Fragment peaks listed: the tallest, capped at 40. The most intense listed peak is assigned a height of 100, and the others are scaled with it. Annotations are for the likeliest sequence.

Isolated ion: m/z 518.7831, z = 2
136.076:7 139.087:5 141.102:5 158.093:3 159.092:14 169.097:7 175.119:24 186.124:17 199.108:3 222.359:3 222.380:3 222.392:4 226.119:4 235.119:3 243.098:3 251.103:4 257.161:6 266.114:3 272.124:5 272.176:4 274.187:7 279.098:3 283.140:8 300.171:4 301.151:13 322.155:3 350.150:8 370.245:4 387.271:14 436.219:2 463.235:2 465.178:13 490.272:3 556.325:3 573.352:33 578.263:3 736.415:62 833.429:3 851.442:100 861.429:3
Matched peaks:
y1 175.119
y2 274.187
y3 387.271
y4 573.352
y5 736.415
y6 851.442
y7 2+ 490.272
b2 186.124
b3 301.151
y1-NH3 158.093
y2-NH3 257.161
y3-NH3 370.245
y4-NH3 556.325
y6-H2O 833.429
b2-NH3 169.097
b3-H2O 283.140
internal DY-CO 251.103
internal WI-CO 272.176
internal DY 279.098
internal WI 300.171
internal YW-CO 322.155
internal YW 350.150
internal YWI 463.235
internal DYW 465.178
internal DYWI 578.263
imm(Y) 136.076
imm(W) 159.092
Candidate peptides:
1) GKDYWIVR - 0.99
Modified residues: none; Calculated mass: 1035.5502 Da; Explained intensity: 89%; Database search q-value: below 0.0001; Protein match: Cysteine proteinase RD21a (KK1_030013, A0A151S0H6); Taxon: Cajanus cajan; Observed mass: 1035.552 Da

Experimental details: Species of origin: Cajanus cajan. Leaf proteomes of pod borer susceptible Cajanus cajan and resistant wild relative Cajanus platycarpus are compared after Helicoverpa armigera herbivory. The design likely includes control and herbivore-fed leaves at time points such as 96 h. Proteins were proteolysed with trypsin. The measurements were made on Q Exactive HF.